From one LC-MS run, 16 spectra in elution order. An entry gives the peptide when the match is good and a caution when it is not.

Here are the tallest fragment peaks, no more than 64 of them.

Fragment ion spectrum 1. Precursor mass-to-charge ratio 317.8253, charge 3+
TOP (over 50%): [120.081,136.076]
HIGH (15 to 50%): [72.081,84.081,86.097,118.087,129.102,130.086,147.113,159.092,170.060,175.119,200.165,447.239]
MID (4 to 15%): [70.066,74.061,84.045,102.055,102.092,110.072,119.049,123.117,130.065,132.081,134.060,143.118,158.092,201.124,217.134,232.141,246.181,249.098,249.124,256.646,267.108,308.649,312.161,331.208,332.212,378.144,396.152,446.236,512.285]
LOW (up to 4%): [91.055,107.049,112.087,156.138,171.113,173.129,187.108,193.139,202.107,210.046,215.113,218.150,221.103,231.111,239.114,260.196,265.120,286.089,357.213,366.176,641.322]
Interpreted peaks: 74.061 (y1++), 84.045 (imm E-H2O), 84.081 (imm K-NH3), 86.097 (imm L/I), 102.055 (imm E), 110.072 (imm H), 120.081 (imm F), 129.102 (y1-H2O+), 130.086 (y1-NH3+), 136.076 (imm Y), 147.113 (y1+), 256.646 (y4++), 260.196 (y2+), 312.161 (y5-H2O++), 366.176 (int(DHL)), 512.285 (y4+), 641.322 (y5+)
Best match: YFEDHLK
P(correct): 35%
Other candidates: other [65%]
Measured neutral mass: 950.454 Da

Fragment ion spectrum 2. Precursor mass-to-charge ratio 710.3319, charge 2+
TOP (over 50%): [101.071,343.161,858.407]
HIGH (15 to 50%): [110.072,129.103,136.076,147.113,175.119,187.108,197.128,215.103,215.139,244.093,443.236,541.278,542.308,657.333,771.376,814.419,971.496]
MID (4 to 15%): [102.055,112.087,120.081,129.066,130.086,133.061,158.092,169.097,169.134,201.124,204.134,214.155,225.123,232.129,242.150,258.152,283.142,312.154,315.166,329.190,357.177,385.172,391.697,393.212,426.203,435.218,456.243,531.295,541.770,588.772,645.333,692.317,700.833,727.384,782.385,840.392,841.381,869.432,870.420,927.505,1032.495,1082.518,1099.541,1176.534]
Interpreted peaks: 102.055 (a1+), 110.072 (imm H), 112.087 (imm R-NH3), 136.076 (imm Y), 158.092 (y1-NH3+), 175.119 (y1+), 215.139 (a2+), 225.123 (b2-H2O+), 357.177 (int(NEL)), 391.697 (y6++), 426.203 (y7-H2O++), 435.218 (y7++), 531.295 (y4+), 588.772 (y10++), 645.333 (y5+), 700.833 (p-H2O++), 782.385 (y6+), 869.432 (y7+), 1032.495 (y8+), 1176.534 (y10+)
Best match: EIGSYSHNELNR picked at isotope +1
P(correct): 80%
Other candidates: other [20%]
Measured neutral mass: 1418.649 Da (M+1 peak)

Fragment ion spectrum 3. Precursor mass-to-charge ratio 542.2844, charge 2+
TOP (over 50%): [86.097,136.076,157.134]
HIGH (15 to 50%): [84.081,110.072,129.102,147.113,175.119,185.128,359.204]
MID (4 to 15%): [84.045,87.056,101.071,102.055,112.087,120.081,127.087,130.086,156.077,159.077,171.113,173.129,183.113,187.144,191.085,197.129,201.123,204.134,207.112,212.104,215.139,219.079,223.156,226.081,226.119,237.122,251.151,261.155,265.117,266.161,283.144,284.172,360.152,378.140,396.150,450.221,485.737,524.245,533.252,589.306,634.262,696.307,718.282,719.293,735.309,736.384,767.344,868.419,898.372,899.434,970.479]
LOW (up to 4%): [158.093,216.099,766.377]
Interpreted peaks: 84.081 (imm K-NH3), 86.097 (imm L/I), 87.056 (imm N), 112.087 (imm R-NH3), 120.081 (imm F), 129.102 (y1-H2O+), 130.086 (y1-NH3+), 136.076 (imm Y), 147.113 (y1+), 157.134 (a2+), 185.128 (b2+), 204.134 (y2+), 450.221 (y7++), 485.737 (y8++), 589.306 (y5+), 736.384 (y6+), 899.434 (y7+), 970.479 (y8+)
Best match: IAYFNRN[Deamidated]GK
P(correct): 80%
Other candidates: IAYFN[Deamidated]RNGK [15%]
Localization is not certain.
Species: Caenorhabditis elegans; Measured neutral mass: 1082.554 Da

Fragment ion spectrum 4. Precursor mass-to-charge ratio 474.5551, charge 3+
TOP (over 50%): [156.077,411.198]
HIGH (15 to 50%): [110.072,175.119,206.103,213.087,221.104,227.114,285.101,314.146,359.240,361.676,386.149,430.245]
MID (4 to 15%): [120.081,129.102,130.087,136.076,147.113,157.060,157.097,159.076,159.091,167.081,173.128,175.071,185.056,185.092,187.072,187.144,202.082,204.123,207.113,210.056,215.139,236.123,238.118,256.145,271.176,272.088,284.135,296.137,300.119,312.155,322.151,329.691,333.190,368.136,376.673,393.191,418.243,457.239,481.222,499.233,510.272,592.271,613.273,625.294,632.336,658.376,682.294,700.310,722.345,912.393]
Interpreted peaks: 110.072 (imm H), 156.077 (y1+), 157.097 (int(SP-CO)), 159.076 (int(SA)), 167.081 (int(SP-H2O)), 185.092 (int(SP)), 187.144 (int(TI-CO)), 202.082 (int(NS)), 206.103 (y4++), 213.087 (int(PD)), 215.139 (int(TI)), 221.104 (b2-CH4SO+), 227.114 (y2+), 285.101 (b2+), 296.137 (y3-H2O+), 300.119 (int(SPD)), 312.155 (int(PDV)), 314.146 (y3+), 322.151 (b3-CH4SO+), 361.676 (y7++), 368.136 (b3-H2O+), 386.149 (b3+), 393.191 (y4-H2O+), 411.198 (y4+), 481.222 (b4-H2O+), 499.233 (b4+), 510.272 (y5+), 613.273 (b5+), 625.294 (y6+), 682.294 (b6-H2O+), 700.310 (b6+), 722.345 (y7+), 912.393 (b8+)
Best match: M[Oxidation]HTINSPDVPSAH
P(correct): 85%
Other candidates: MH[Oxidation]TINSPDVPSAH [15%]
Localization is not certain.
Chemical formula: C59H92N18O21S; Species: Caenorhabditis elegans; Measured neutral mass: 1420.643 Da; Order not shown by the fragments: M1-H2

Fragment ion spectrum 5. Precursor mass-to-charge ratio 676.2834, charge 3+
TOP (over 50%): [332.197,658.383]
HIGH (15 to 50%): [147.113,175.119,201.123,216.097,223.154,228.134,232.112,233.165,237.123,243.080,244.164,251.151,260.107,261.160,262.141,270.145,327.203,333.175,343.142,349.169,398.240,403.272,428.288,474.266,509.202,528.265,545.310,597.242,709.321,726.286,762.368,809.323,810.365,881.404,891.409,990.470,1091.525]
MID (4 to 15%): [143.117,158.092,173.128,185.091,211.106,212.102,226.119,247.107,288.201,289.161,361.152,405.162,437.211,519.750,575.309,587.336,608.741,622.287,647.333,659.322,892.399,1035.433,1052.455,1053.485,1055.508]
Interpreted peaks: 147.113 (y1+), 223.154 (a2+), 251.151 (b2+), 262.141 (y2+), 343.142 (int(SIC[Carbamidomethyl]-H2O)), 349.169 (y3+), 361.152 (int(SIC[Carbamidomethyl])), 405.162 (b7-H2O++), 437.211 (b4+), 509.202 (y4+), 597.242 (b5+), 608.741 (b11++), 622.287 (y5+), 709.321 (y6+), 726.286 (b6+), 809.323 (b7-H2O+), 810.365 (y7+), 881.404 (y8+), 1035.433 (y10-NH3+), 1052.455 (y10+)
Best match: HLDAC[Carbamidomethyl]ETM[Oxidation]GNATSIC[Carbamidomethyl]SDK picked at isotope +1
P(correct): 99%
Chemical formula: C78H128N24O33S3; Measured neutral mass: 2025.828 Da (M+1 peak); Order not shown by the fragments: H1-L2, D3-A4, T7-M8, G9-N10

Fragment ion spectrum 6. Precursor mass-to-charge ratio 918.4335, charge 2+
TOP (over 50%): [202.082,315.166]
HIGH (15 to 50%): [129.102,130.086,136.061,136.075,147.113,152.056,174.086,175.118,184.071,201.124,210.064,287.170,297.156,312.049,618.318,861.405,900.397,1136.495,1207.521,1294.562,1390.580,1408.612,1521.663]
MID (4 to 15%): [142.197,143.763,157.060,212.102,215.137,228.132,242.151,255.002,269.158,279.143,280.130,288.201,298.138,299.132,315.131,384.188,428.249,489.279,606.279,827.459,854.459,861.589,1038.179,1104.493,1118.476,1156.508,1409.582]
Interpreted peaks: 129.102 (y1-H2O+), 130.086 (y1-NH3+), 147.113 (y1+), 174.086 (a2+), 184.071 (b2-H2O+), 201.124 (int(SL)), 202.082 (b2+), 287.170 (a3+), 297.156 (b3-H2O+), 298.138 (b3-NH3+), 315.166 (b3+), 428.249 (b4+), 489.279 (y4+), 618.318 (y5+), 861.405 (y7+), 1118.476 (y9-H2O+), 1136.495 (y9+), 1207.521 (y10+), 1294.562 (y11+), 1390.580 (y12-H2O+), 1408.612 (y12+)
Best match: NSLINSAW[Dioxidation]GNEEREGK
P(correct): 85%
Other candidates: other [15%]
Chemical formula: C75H118N24O30; Species: Caenorhabditis elegans; Measured neutral mass: 1834.852 Da; Order not shown by the fragments: N1-S2, W8-G9, N10-E11, R13-G15

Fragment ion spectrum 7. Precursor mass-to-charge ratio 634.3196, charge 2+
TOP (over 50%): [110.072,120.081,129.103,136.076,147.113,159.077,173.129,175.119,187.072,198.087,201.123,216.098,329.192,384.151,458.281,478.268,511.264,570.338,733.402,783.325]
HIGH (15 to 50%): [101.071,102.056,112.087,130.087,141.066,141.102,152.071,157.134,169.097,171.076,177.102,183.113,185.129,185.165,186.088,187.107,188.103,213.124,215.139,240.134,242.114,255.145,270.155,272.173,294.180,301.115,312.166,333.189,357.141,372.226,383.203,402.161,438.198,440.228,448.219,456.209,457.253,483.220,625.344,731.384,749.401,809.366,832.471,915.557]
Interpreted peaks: 120.081 (imm F), 129.103 (y1-H2O+), 130.087 (y1-NH3+), 147.113 (y1+), 173.129 (a2+), 183.113 (b2-H2O+), 201.123 (b2+), 240.134 (b3-H2O+), 294.180 (y2+), 478.268 (y4+), 809.366 (y7+)
Best match: LSGSLTDDPSFK picked at isotope +1
P(correct): 80%
Other candidates: other [20%]
Measured neutral mass: 1266.625 Da (M+1 peak)

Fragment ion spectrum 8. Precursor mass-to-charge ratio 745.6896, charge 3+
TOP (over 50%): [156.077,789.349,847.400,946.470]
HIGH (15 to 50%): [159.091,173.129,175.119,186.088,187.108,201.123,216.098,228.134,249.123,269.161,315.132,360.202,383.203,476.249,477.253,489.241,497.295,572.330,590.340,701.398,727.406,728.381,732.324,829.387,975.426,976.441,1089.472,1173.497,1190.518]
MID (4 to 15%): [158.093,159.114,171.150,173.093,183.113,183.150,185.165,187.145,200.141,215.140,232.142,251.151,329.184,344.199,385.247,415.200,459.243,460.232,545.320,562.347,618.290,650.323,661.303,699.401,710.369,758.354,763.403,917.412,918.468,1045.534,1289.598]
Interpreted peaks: 158.093 (y1-NH3+), 159.091 (imm W), 159.114 (a1+), 173.129 (int(VT-CO)), 175.119 (y1+), 183.113 (int(VT-H2O)), 186.088 (int(QG)), 201.123 (int(VT)), 216.098 (int(TN)), 232.142 (y2+), 315.132 (int(EQG)), 360.202 (y3+), 385.247 (b3+), 415.200 (b8-H2O++), 489.241 (y4+), 618.290 (y5+), 732.324 (y6+), 758.354 (b7-H2O+), 789.349 (y7+), 829.387 (b8-H2O+), 847.400 (b8+), 918.468 (a9+), 946.470 (b9+), 975.426 (y8+), 1045.534 (b10+), 1089.472 (y9+), 1173.497 (y10-NH3+), 1190.518 (y10+), 1289.598 (y11+)
Best match: K[Carboxymethyl]VVGC[Carbamidomethyl]SSAVVTNWGNEEQGR
P(correct): 75%
Other candidates: other [25%]
Measured neutral mass: 2234.047 Da

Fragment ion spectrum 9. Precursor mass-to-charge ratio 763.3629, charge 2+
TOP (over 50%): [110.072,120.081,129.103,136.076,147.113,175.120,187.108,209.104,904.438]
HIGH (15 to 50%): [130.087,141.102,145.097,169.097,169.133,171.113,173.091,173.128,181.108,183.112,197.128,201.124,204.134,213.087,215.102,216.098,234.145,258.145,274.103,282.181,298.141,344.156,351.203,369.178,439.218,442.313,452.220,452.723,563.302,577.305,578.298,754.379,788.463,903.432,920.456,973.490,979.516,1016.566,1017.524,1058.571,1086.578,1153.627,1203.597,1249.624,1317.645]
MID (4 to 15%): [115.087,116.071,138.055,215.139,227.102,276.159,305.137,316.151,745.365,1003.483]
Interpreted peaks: 129.103 (y1-H2O+), 130.087 (y1-NH3+), 147.113 (y1+), 187.108 (a2+), 215.102 (b2+), 234.145 (y2+), 298.141 (b3-H2O+), 316.151 (b3+), 369.178 (b4-H2O+), 452.220 (y8-NH3++), 452.723 (y8-NH3++ M+1), 563.302 (y5+), 903.432 (y8-NH3+), 904.438 (y8-NH3+ M+1), 920.456 (y8+)
Best match: DVTAAM[Oxidation]EDLTLDSK picked at isotope +1
P(correct): 90%
Chemical formula: C62H105N15O27S; Species: Caenorhabditis elegans; Measured neutral mass: 1524.711 Da (M+1 peak); Order not shown by the fragments: D1-V2, A4-M6, E7-L9, T10-D12

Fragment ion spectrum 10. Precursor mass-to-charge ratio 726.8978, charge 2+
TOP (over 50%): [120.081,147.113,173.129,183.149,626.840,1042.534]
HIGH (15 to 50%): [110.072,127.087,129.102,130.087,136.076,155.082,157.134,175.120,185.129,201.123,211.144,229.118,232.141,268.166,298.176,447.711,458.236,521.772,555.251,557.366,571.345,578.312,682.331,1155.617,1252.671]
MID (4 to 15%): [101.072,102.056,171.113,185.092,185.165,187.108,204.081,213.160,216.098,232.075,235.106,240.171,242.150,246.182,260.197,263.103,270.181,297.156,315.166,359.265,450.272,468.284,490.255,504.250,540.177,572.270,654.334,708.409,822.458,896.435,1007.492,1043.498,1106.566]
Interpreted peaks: 110.072 (imm H), 129.102 (y1-H2O+), 130.087 (y1-NH3+), 136.076 (imm Y), 147.113 (y1+), 171.113 (int(LG)), 173.129 (a2+), 183.149 (int(LP-CO)), 185.165 (int(LV-CO)), 201.123 (b2+), 211.144 (int(LP)), 213.160 (int(LV)), 229.118 (int(DL)), 246.182 (y2+), 268.166 (int(PLG)), 270.181 (a3+), 298.176 (b3+), 359.265 (y3+), 450.272 (b5-H2O+), 468.284 (b5+), 490.255 (b9++), 521.772 (y9++), 571.345 (y5+), 578.312 (y10++), 626.840 (y11++), 682.331 (int(PLGYNH)), 708.409 (y6+), 1042.534 (y9+), 1155.617 (y10+), 1252.671 (y11+)
Best match: SLPLGYNHPDLVK
P(correct): 99%
Chemical formula: C67H105N17O19; Species: Caenorhabditis elegans; Measured neutral mass: 1451.781 Da; Order not shown by the fragments: S1-L2, Y6-N7

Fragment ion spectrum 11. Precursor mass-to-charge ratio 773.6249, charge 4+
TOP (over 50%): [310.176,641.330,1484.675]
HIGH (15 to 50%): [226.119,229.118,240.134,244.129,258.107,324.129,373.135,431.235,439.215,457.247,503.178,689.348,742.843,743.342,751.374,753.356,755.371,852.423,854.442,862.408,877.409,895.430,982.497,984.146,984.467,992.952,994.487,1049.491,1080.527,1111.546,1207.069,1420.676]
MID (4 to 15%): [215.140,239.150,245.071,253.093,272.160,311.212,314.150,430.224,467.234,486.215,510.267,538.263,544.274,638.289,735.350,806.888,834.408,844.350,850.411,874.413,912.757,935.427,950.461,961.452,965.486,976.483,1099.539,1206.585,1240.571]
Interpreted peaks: 215.140 (int(TL)), 226.119 (b3-H2O+), 229.118 (int(LD)), 244.129 (b3+), 258.107 (int(EQ)), 310.176 (y2+), 324.129 (int(DAH)), 373.135 (int(DEQ)), 439.215 (b9-H2O++), 457.247 (y3+), 503.178 (int(PM[Oxidation]EE)), 538.263 (y13+++), 544.274 (y4+), 641.330 (y5+), 742.843 (y12++), 743.342 (y12++ M+1), 755.371 (y6+), 806.888 (y13++), 850.411 (y21+++), 854.442 (y7+), 862.408 (y14-NH3++), 877.409 (b9-H2O+), 895.430 (b9+), 935.427 (y15++), 965.486 (y8-NH3+), 976.483 (b10-H2O+), 982.497 (y8+), 992.952 (y16++), 994.487 (b10+), 1049.491 (y17++), 1111.546 (y9+), 1206.585 (y20++), 1240.571 (y10+), 1420.676 (y12-CH4SO+), 1484.675 (y12+)
Best match: AATLDAHSQVLDEQKPM[Oxidation]EEQVNPSFYK
P(correct): 70%
Other candidates: AATLDAHSQVLDEQKP[Oxidation]MEEQVNPSFYK [25%]
Localization is not certain.
Species: Caenorhabditis elegans; Measured neutral mass: 3090.470 Da

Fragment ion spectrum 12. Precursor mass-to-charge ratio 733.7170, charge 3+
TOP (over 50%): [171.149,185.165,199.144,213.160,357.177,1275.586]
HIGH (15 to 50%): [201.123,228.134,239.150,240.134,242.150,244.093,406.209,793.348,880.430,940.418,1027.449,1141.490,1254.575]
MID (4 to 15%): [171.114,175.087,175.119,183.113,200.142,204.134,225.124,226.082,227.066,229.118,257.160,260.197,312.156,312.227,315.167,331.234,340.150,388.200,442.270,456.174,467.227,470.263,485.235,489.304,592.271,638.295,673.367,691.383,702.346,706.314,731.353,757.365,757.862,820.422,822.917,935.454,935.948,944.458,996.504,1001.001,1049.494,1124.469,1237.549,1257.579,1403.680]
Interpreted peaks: 171.149 (a2+), 199.144 (b2+), 260.197 (y2+), 312.227 (b3+), 331.234 (y3+), 357.177 (int(LQD)), 456.174 (int(PEND)), 470.263 (int(LQDI)), 485.235 (int(QDIQ)), 489.304 (y5+), 638.295 (y11++), 673.367 (y6-H2O+), 691.383 (y6+), 702.346 (y12++), 757.365 (y13-H2O++), 757.862 (y13-NH3++), 820.422 (y7+), 822.917 (y14++), 880.430 (y15++), 935.454 (y8+), 935.948 (y16-NH3++), 944.458 (y16++), 1001.001 (y17++), 1049.494 (y9+), 1257.579 (y11-H2O+), 1275.586 (y11+), 1403.680 (y12+)
Best match: VVLQDIQKPENDEW[Oxidation]GTALK
P(correct): 90%
Chemical formula: C97H155N25O33; Species: Caenorhabditis elegans; Measured neutral mass: 2198.129 Da; Order not shown by the fragments: I6-Q7, P9-E10, G15-T16, L18-K19

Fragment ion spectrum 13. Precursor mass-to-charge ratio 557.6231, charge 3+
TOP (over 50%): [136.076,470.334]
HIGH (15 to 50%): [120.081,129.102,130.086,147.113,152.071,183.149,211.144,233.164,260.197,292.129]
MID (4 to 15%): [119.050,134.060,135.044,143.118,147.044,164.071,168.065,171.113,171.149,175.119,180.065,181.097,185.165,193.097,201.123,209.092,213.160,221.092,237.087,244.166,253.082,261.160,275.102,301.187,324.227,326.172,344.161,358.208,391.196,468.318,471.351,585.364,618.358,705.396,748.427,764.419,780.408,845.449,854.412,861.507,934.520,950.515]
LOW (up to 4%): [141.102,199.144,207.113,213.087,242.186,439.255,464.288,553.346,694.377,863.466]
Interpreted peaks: 120.081 (imm F), 129.102 (y1-H2O+), 130.086 (y1-NH3+), 136.076 (imm Y), 147.113 (y1+), 244.166 (y2+), 275.102 (b2-NH3+), 292.129 (b2+), 301.187 (y3+), 358.208 (y4+), 391.196 (b3+), 618.358 (y6+), 705.396 (y7+), 845.449 (y9-H2O+), 863.466 (y9+)
Best match: YQVISDTGTSFLGGPK picked at isotope +1
P(correct): 99%
Chemical formula: C75H116N18O25; Measured neutral mass: 1669.847 Da (M+1 peak); Order not shown by the fragments: Y1-Q2, I4-T7, G8-T9, F11-L12

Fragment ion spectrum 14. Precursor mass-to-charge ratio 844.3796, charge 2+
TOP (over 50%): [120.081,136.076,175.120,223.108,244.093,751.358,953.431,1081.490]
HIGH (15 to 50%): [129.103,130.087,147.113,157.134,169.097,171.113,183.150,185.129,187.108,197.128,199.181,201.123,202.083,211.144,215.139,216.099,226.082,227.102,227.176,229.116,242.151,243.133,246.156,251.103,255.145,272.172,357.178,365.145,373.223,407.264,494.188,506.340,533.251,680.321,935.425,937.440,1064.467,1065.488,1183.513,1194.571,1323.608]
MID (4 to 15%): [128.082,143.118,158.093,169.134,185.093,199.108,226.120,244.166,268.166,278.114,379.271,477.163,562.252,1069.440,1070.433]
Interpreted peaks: 120.081 (imm F), 136.076 (imm Y), 158.093 (y1-NH3+), 171.113 (int(TP-CO)), 175.120 (y1+), 199.108 (int(TP)), 215.139 (int(EI-CO)), 216.099 (int(NE-CO)), 223.108 (a2+), 226.082 (int(NE-H2O)), 242.151 (int(IQ)), 243.133 (int(EI)), 244.093 (int(NE)), 251.103 (b2+), 255.145 (y2-NH3+), 272.172 (y2+), 278.114 (int(YN)), 357.178 (int(NEI)), 365.145 (b3+), 373.223 (y3+), 477.163 (b4-NH3+), 494.188 (b4+), 533.251 (y4+), 680.321 (y5+), 751.358 (y6+), 935.425 (y7-H2O+), 953.431 (y7+), 1064.467 (y8-NH3+), 1081.490 (y8+), 1194.571 (y9+), 1323.608 (y10+)
Best match: SYNEIQW[Oxidation]AFC[Carbamidomethyl]TPR
P(correct): 75%
Other candidates: other [25%]
Measured neutral mass: 1686.745 Da

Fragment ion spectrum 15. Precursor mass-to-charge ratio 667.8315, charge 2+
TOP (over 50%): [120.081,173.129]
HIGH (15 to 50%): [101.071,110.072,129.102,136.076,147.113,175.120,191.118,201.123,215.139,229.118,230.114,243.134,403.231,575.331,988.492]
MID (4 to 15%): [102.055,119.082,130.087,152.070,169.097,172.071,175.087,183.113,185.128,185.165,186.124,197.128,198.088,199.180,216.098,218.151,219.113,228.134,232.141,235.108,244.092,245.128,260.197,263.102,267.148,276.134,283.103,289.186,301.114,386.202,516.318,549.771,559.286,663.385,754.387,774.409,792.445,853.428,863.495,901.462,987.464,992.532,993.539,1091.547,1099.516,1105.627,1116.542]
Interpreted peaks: nothing assigned
Best match: none found
Measured neutral mass: 1333.648 Da

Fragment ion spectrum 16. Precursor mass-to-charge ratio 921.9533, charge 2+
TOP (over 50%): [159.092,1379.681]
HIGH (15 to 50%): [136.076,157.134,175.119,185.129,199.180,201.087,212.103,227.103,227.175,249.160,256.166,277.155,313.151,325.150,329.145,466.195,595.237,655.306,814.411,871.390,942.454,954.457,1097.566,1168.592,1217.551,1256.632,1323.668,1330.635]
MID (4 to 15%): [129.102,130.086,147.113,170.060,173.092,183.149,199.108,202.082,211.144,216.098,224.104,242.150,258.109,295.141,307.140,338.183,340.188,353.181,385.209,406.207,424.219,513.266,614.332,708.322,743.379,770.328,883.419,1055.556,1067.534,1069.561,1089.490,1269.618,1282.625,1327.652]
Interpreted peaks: 136.076 (imm Y), 159.092 (imm W), 175.119 (y1+), 249.160 (a2+), 277.155 (b2+), 295.141 (int(PNT-H2O)), 313.151 (int(PNT)), 655.306 (y5+), 770.328 (y6+), 883.419 (y7+), 954.457 (y8+), 1055.556 (b9-NH3+), 1067.534 (y9+), 1168.592 (y10+), 1282.625 (y11+), 1379.681 (y12+)
Best match: IYWPNTIALDYTTDR picked at isotope +1
P(correct): 90%
Chemical formula: C85H124N20O26; Species: Caenorhabditis elegans; Measured neutral mass: 1841.892 Da (M+1 peak); Order not shown by the fragments: I1-Y2, Y11-D14

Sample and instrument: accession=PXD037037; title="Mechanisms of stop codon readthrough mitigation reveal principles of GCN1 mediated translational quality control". Organisms in this study: Caenorhabditis elegans and Homo sapiens. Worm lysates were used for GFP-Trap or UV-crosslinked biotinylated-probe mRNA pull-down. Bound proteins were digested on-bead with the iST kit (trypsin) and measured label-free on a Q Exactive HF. Protein cleavage by trypsin. Data were collected with HCD fragmentation on Q Exactive HF.